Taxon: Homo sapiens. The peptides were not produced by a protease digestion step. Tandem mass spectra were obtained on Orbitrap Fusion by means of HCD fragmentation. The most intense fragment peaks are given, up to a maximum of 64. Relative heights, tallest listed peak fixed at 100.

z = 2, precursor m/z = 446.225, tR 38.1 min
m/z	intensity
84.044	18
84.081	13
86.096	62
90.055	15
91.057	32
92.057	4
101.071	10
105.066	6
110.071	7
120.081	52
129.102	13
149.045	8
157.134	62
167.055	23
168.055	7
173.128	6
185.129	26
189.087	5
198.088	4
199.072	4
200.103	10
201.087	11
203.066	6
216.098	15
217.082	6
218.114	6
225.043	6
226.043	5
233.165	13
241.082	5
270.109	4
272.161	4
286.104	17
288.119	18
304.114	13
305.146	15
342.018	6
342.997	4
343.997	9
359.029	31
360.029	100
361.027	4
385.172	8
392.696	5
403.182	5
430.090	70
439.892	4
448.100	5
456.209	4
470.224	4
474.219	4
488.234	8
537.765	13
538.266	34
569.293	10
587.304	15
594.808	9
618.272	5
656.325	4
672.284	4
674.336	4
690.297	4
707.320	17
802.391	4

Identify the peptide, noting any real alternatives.
1. AISDTVSQA [secure]

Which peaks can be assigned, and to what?
y1 at 90.055, y2 at 218.114, y3 at 305.146, y7 at 707.320, b2 at 185.129, b3 at 272.161, b5 at 488.234, b6 at 587.304, b7 at 674.336, b8 at 802.391, y2-H2O at 200.103, y2-NH3 at 201.087, y3-NH3 at 288.119, y7-NH3 at 690.297, b5-H2O at 470.224, b6-H2O at 569.293, b7-H2O at 656.325, a2 at 157.134, int. SDT-H2O at 286.104, int. SDT at 304.114, int. SDTV at 403.182, imm. Q-NH3 at 84.044, imm. L/I at 86.096, imm. Q at 101.071

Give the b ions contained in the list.
b2, b3, b5, b6, b7 and b8.

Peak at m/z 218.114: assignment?
The m/z 218.114 peak is y2, meaning the last 2 residues (QA), charge 1+.